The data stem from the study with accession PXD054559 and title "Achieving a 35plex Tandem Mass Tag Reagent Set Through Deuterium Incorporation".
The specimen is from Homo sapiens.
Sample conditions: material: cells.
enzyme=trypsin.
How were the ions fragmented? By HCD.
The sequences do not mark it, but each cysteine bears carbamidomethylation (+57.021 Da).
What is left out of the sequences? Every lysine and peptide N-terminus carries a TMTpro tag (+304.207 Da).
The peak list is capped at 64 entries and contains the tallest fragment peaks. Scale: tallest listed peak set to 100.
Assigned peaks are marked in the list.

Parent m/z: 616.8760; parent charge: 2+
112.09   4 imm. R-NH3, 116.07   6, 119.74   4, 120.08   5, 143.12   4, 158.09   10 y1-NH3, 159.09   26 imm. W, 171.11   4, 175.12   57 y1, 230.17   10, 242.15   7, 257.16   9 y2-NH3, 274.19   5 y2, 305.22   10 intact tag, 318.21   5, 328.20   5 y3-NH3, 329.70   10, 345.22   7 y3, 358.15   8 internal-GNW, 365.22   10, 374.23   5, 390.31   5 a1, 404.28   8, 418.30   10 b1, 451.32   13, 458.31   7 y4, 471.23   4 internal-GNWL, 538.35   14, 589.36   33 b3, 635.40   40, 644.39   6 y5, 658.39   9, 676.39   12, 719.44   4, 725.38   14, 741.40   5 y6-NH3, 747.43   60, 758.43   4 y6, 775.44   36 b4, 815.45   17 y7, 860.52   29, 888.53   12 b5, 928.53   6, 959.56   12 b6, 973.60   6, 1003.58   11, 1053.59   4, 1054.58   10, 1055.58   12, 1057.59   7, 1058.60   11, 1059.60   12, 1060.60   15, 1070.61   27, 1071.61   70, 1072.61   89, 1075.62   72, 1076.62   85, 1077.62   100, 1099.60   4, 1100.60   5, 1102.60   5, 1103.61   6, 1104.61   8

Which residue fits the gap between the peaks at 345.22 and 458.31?
For a gap of 113.09, the match is leucine or isoleucine (L/I), with residue mass 113.08.

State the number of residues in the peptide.
Its length is 8 residues.

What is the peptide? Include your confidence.
  LGNWLAVR, probability 0.99
Likely co-fragmented peptide: VNGTAIIQLPSK/3 at m/z 617.05, with 451.32: y1; 538.35: y2; 635.40: y3; 676.39: b4; 747.43: b5; 860.52: b6; 973.60: b7